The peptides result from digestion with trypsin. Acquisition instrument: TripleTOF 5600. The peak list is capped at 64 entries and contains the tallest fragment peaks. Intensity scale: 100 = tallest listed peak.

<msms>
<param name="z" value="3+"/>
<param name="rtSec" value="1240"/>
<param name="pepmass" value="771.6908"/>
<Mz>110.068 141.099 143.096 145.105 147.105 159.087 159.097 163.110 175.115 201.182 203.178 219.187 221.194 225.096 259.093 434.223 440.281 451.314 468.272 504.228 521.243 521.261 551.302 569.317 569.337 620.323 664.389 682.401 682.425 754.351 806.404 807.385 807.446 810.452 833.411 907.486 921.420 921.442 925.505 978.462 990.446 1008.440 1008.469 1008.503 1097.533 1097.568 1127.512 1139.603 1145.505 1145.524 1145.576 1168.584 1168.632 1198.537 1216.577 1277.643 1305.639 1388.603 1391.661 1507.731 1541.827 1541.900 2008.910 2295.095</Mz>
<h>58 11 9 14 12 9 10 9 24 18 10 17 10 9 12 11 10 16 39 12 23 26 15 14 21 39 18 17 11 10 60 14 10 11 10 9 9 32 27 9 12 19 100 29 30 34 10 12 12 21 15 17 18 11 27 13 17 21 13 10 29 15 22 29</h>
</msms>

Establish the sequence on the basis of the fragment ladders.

For the precursor at m/z 771.6908 in charge state 3+, the neutral mass is 2312.051 Da.

y series, read from the C-terminus, starting from water plus a proton (19.018):
y? 434.223: +415.205 = residues not identified by this step
y? 521.243: +87.020 = S
y? 620.323: +99.080 = V
y? 806.404: +186.081 = W
y? 921.420: +115.016 = D
y? 1008.469: +87.049 = S
y? 1145.524: +137.055 = H
y? 1388.603: +243.079 = a gap consistent with D + Q, or E + N
Last y ion to whole peptide (MH+): 924.45 = residues not identified by this step

We read the b series from the N-terminus, starting from a proton (1.007):
b1 468.272: +467.265 = Y with the terminal +304.21
b2 569.317: +101.045 = T
b3 682.401: +113.084 = L/I
b4 810.452: +128.051 = Q
b? 1097.533: +287.081 = residues not identified by this step
b? 1168.584: +71.051 = A
b? 1305.639: +137.055 = H

The complement of y 1388.603 lies 115.01 from b 810.452: D
The complement of y 1388.603 lies 172.07 from b 1097.533: a gap consistent with A + T

These singly charged ions give only part of the sequence: [iTRAQ8plex]-YTLQD[172.07]AHSDWVS[415.205]. Mass does not tell L from I, so L stands for either.

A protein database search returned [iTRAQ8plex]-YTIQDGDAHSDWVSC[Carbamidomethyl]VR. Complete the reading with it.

172.07: GD, 172.048 by calculation
415.205: C[Carbamidomethyl]VR, 415.200 by calculation
The peptide's calculated mass is 2312.080 Da.

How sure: firm, 99%
Assignments:
mz,ion
110.068,imm. H
225.096,HS internal
434.223,y3+
440.281,a1+
468.272,b1+
504.228,y4-NH3+
521.243,y4+
569.317,b2+
620.323,y5+
664.389,b3-H2O+
682.401,b3+
754.351,b11++
806.404,y6+
810.452,b4+
907.486,b5-H2O+
921.420,y7+
925.505,b5+
990.446,y8-H2O+
1008.469,y8+
1097.533,b7+
1127.512,y9-H2O+
1145.524,y9+
1168.584,b8+
1198.537,y10-H2O+
1277.643,a9+
1305.639,b9+
1388.603,y12+